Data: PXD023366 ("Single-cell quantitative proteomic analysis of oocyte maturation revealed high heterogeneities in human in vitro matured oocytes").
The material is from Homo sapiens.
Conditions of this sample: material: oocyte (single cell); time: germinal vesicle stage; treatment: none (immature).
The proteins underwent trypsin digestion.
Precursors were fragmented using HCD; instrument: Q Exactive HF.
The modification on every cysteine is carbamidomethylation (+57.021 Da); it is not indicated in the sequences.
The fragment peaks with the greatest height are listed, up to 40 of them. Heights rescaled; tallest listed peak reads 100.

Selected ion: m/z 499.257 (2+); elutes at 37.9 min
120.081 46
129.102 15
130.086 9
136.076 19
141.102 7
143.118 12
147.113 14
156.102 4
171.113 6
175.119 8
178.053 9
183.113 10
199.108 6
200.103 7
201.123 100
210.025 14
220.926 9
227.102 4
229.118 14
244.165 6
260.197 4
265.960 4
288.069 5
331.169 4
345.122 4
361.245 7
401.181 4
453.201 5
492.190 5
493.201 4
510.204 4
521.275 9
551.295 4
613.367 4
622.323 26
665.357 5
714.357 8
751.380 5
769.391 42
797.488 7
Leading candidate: DLFTCTIK, probability 0.99
Modified residues: only the fixed ones | Calculated monoisotopic mass: 996.4950 Da | Matched intensity: 61% | Backbone bonds with an ion: 6 of 7 | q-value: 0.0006 | From protein: Cullin-associated NEDD8-dissociated protein 1 (CAND1, Q86VP6) | Species: Homo sapiens | Measured neutral mass: 996.499 Da | Stretches of unproven order: D1-L2
Identified fragments: a_2 (201.123), immonium F (120.081), y_6 (769.391), y_5 (622.323), y_1-H2O (129.102), b_2 (229.118), y_1 (147.113), y_1-NH3 (130.086), y_4 (521.275), y_3 (361.245), y_6-H2O (751.380), int FTCT (510.204), y_2 (260.197)